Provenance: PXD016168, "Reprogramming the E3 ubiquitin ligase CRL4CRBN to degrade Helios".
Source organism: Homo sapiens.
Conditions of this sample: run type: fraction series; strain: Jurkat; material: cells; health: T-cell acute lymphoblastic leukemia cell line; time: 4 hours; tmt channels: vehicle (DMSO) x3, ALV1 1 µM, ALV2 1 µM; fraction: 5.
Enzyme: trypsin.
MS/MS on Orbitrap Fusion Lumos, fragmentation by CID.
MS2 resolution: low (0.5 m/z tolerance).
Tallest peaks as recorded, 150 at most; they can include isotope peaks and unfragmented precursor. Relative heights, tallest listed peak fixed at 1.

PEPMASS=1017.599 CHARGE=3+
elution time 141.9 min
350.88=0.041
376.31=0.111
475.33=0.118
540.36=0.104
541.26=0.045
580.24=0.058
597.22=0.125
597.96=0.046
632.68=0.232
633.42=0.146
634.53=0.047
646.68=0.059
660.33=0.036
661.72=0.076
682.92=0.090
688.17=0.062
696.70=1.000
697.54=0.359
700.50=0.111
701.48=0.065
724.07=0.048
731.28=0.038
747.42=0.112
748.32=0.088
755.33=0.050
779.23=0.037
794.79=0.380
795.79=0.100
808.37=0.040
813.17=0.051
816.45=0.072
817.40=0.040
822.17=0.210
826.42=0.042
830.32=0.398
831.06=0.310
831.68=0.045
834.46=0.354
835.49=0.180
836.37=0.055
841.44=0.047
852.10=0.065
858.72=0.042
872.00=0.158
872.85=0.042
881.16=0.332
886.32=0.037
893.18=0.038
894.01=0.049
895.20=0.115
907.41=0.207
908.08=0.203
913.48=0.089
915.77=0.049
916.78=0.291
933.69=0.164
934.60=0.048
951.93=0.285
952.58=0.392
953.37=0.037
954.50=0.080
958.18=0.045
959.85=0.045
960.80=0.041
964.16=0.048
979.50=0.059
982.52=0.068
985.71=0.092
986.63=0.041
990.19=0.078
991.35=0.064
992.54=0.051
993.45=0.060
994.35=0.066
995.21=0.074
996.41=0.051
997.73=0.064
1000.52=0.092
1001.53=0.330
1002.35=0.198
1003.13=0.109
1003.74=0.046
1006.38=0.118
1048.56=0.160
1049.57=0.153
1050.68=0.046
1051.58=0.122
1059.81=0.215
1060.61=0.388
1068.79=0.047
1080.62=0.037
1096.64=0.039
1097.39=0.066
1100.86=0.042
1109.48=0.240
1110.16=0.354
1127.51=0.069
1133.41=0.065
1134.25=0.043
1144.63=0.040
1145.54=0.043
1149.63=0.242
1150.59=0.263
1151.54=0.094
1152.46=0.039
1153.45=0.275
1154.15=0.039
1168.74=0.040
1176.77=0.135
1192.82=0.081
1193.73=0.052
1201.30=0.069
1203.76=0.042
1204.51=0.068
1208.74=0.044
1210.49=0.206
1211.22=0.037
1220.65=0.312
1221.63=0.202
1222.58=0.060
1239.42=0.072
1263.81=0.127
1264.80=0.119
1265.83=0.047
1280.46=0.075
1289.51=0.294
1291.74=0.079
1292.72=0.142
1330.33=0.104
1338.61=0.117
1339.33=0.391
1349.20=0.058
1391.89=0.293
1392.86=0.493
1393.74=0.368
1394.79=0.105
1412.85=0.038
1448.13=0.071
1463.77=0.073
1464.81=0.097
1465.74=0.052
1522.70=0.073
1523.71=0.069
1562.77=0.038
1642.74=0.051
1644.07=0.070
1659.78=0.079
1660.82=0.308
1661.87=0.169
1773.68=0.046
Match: [+229.1629]-LK[+229.1629]PPANIAQPVATAATDVSNGTVK[+229.1629] - 99%
PTMs: a TMT 6/10/11-plex tag on the N-terminus, a TMT 6/10/11-plex tag on K2 and a TMT 6/10/11-plex tag on K24
Molecular formula: C127[13C]12H235N32[15N]3O40
Protein match: Protein strawberry notch homolog 1 (SBNO1, A3KN83)
Residues: 169-192
Organism: Homo sapiens
Neutral mass: 3049.775 Da
Order not fixed by the main ion series: L1-K2, P3-N6, G21-T22
Assigned peaks: 696.70 = b(9)++ or y(12)++; 1392.86 = y(12); 830.32 = b(12)++ or y(15)++; 794.79 = b(11)++; 1393.74 = y(12) M+1; 834.46 = y(6); 1220.65 = y(10); 1391.89 = b(9); 951.93 = b(15)++; 1149.63 = y(9); 1109.48 = b(18)++; 632.68 = b(8)++; 1059.81 = b(17)++; 1221.63 = y(10) M+1; 835.49 = y(6) M+1; 933.69 = y(7); 1048.56 = y(8); 872.00 = b(13)-NH3++ or b(13)-H2O++; 633.42 = y(4); 1263.81 = b(8); 597.22 = b(7)++; 1264.80 = b(8) M+1; 475.33 = y(2); 1338.61 = b(23)++; 747.42 = y(5); 376.31 = y(1); 700.50 = b(2); 540.36 = b(6)++; 1192.82 = b(7); 1291.74 = y(11); 1463.77 = y(13); 816.45 = y(6)-H2O; 701.48 = b(2) M+1; 1193.73 = b(7) M+1; 934.60 = y(7) M+1; 634.53 = y(4) M+1; 817.40 = y(6)-H2O M+1; 1562.77 = y(14)